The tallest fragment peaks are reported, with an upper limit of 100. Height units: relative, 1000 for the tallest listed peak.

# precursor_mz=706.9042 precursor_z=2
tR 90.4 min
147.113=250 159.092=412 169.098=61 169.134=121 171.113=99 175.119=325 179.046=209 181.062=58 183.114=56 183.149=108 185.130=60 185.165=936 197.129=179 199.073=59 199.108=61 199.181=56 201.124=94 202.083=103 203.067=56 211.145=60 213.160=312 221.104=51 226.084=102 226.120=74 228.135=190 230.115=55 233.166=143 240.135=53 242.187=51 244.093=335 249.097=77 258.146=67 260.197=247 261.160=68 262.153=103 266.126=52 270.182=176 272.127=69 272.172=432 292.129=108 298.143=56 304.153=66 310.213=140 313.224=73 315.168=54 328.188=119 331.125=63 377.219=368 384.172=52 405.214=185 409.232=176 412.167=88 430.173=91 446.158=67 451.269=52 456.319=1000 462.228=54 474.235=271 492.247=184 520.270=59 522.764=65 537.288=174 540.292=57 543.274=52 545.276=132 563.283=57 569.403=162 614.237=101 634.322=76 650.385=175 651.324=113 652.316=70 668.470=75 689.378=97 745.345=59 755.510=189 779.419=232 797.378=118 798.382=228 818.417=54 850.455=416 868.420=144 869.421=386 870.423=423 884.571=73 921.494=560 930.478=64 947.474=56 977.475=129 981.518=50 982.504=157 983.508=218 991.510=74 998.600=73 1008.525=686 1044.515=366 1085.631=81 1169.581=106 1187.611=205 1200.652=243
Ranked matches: {"LVDSNESVIPVLK": 0.99}
Modifications: none | Monoisotopic mass: 1411.7922 Da | Share of listed intensity explained: 25% | Protein: Neurochondrin-like protein (A0A8R1WEC6) | Protein positions: 702-714 | Species: Bombyx mori
Explained peaks: 147.113 [y1], 185.165 [a2], 213.160 [b2], 242.187 [y2-H2O], 260.197 [y2], 310.213 [int VIP], 328.188 [b3], 331.125 [int SNE], 456.319 [y4], 569.403 [y5], 668.470 [y6], 745.345 [b7], 755.510 [y7], 998.600 [y9], 1085.631 [y10], 1200.652 [y11]
Probable second peptide in the scan: ENWLAFSTAESR/2 at m/z 705.84, with 175.119 [y1], 244.093 [b2], 262.153 [y2], 430.173 [b3], 462.228 [y4], 563.283 [y5], 797.378 [y7], 868.420 [y8]

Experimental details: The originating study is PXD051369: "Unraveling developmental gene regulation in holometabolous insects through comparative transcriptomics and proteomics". The sample was sourced from Bombyx mori. Sample details: material: whole animal; time: egg, freshly laid (white); stage: egg. The proteins were cleaved with trypsin. Fragmentation was carried out by HCD, with Orbitrap Exploris 480 as the instrument.